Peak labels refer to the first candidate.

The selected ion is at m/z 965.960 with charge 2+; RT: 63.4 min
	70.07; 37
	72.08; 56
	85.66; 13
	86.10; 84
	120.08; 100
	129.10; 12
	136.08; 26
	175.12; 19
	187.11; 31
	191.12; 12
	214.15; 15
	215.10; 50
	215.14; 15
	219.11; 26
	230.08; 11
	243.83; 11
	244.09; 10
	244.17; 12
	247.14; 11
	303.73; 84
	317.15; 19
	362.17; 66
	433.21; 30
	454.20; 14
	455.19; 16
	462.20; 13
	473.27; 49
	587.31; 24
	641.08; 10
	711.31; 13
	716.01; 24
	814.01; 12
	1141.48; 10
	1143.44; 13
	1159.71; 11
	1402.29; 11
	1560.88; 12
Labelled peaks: y_4 473.27; y_5 +N 587.31; b_2 +DV 215.10; b_3 +F 362.17; b_4 +A 433.21; y_1-H2O 129.10; a_2 187.11; internal FA-CO 191.12; internal FA 219.11; internal VF 247.14; imm. P 70.07; imm. V 72.08; imm. F 120.08; imm. Y 136.08
Plausible peptides: {"DVFAAGDSATVFYNPTQK": "probable"}
Intensity explained: 54%; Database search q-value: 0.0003

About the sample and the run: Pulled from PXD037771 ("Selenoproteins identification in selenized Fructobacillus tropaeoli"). The origin of the sample is Fructobacillus tropaeoli. Conditions of this sample: strain: CRL 2034; material: cell-free extract; medium: MRSf; time: 24 h growth; extract: size-exclusion chromatography selenium peak fraction, trypsin digest. Protease used: trypsin. Fragment spectra were generated by HCD and measured on Q Exactive HF.